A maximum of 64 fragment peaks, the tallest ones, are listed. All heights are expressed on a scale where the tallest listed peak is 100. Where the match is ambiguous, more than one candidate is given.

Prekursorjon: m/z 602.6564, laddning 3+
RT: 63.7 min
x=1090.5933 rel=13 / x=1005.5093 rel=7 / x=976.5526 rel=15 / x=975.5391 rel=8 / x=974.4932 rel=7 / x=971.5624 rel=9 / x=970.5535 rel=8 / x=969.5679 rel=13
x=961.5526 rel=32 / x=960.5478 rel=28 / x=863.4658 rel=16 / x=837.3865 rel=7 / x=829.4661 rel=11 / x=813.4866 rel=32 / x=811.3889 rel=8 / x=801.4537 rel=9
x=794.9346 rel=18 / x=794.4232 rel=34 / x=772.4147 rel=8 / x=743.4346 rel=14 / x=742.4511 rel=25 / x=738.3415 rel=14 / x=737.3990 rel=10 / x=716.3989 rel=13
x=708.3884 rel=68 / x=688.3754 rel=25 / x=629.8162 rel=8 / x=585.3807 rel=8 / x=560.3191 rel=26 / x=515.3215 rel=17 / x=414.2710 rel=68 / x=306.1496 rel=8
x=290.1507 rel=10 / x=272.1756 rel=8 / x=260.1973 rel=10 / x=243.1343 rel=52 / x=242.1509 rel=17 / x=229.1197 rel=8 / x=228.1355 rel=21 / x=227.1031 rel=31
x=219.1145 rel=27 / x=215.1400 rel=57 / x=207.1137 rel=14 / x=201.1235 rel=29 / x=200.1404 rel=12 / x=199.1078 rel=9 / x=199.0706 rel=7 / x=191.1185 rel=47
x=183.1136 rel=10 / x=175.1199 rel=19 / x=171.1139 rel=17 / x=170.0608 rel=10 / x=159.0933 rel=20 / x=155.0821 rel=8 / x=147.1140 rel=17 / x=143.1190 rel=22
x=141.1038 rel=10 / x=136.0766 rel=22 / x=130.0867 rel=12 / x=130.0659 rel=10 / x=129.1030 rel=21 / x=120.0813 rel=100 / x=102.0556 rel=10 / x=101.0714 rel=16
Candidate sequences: {"AFATPDIVPALQSQVAR plus a sodium ion in place of a proton (+21.982 Da), site not determined": 0.90}
Source protein: Large ribosomal subunit protein uL1m (MRPL1, Q04599)
Position in protein: 171-187
Organism: Saccharomyces cerevisiae
Neutral mass: 1804.947 Da
Ions assigned: 175.1199 (y1 +R), 560.3191 (y5), 688.3754 (y6 +Q), 801.4537 (y7 +L), 708.3884 (y13^2), 794.4232 (y15^2 +AT), 219.1145 (b2 +AF), 290.1507 (b3 +A), 738.3415 (b7), 1005.5093 (b10 +VPA), 191.1185 (a2), 101.0714 (immonium Q), 120.0813 (immonium F)

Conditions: The sample comes from Saccharomyces cerevisiae. Experimental condition: material: mitochondria; genotype: wild type; method: Orbitrap Exploris 480, DDA positive mode. Proteolysis was carried out with trypsin. Fragmentation used: HCD.